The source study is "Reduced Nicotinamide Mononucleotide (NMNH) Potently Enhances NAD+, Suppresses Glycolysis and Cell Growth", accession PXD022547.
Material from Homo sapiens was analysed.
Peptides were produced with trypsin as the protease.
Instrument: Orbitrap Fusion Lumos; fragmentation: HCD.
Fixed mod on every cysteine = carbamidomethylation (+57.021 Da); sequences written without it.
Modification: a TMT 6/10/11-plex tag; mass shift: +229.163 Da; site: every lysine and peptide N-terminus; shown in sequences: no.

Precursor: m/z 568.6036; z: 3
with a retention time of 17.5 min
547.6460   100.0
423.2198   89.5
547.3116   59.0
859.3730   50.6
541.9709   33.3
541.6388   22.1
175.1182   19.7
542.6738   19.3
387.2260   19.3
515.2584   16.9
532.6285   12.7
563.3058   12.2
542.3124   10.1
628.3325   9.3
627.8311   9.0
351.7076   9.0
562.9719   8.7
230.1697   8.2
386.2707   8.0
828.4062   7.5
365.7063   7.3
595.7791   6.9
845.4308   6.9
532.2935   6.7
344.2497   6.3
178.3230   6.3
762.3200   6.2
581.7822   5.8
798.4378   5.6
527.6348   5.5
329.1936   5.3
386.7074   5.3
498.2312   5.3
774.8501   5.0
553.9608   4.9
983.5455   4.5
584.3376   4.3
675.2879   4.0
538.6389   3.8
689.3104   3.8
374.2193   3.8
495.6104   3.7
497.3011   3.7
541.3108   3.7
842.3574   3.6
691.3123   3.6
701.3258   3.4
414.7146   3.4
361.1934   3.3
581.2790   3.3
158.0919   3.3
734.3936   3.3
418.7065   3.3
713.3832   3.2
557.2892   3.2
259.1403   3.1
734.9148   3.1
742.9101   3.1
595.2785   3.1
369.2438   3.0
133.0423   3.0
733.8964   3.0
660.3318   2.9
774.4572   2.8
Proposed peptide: RQSEDPSCPNER
Confidence: 99%
Other possibilities: none in contention
Modified residues: only the fixed ones | Molecular formula: C64[13C]4H111N22[15N]O26S | Calculated monoisotopic mass: 1702.7896 Da | Precursor error: -0.4 ppm | Intensity explained: 35% | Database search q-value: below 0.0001 | Protein: Anoctamin-6 (ANO6, Q4KMQ2) | Protein's organism: Homo sapiens
Peak annotations:
* 423.22 = b5(2+)
* 859.37 = y7
* 175.12 = y1
* 515.26 = y4
* 230.17 = tag ion
* 386.27 = b1
* 828.41 = b5-NH3
* 365.71 = b4(2+)
* 845.43 = b5
* 762.32 = y6
* 498.23 = y4-NH3
* 584.34 = b3-NH3
* 675.29 = y5
* 497.30 = b2-NH3
* 158.09 = y1-NH3
* 713.38 = b4-NH3
* 595.28 = b8(2+)
* 133.04 = immonium C(cam)